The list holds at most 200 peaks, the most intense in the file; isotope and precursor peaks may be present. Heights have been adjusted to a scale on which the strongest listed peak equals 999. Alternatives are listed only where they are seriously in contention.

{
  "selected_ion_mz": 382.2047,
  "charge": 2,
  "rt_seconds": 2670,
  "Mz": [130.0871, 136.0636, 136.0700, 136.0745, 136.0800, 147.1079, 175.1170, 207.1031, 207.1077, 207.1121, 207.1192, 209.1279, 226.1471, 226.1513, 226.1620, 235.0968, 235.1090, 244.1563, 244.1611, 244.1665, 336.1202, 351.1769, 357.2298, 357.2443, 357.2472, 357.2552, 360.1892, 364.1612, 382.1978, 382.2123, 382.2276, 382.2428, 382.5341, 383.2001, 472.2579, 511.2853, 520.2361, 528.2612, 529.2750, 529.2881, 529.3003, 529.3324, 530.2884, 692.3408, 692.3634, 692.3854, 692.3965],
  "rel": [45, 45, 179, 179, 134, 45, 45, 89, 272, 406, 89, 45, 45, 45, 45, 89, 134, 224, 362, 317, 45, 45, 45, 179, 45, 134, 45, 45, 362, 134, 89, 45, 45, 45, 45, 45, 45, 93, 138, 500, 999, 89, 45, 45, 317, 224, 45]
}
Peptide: AYGDLPK - high, 90%
Modifications: none | Precursor error: +4.8 ppm | Backbone bonds with an ion: 4 of 6 | From protein: KOW domain-containing protein (CHLRE_16g652550v5, A8J9D9) | Species: Chlamydomonas reinhardtii | Stretches of unproven order: G3-D4, P6-K7
Peak labels: 529.3003 = y5 | 207.1121 = a2 | 244.1665 = y2 | 692.3634 = y6 | 136.0745 = imm(Y) | 235.1090 = b2 | 130.0871 = y1-NH3 | 336.1202 = int YGD | 357.2472 = y3 | 511.2853 = y5-H2O | 520.2361 = b5

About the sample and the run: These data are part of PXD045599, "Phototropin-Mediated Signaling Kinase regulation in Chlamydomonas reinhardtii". The sample originates from Chlamydomonas reinhardtii. Phosphoproteomics of Chlamydomonas reinhardtii wild type and phototropin mutant cells to find kinases in the phototropin signaling pathway. Cells were dark acclimated and then exposed to blue light. Enzyme used for proteolysis: trypsin. The instrument used was TripleTOF 5600.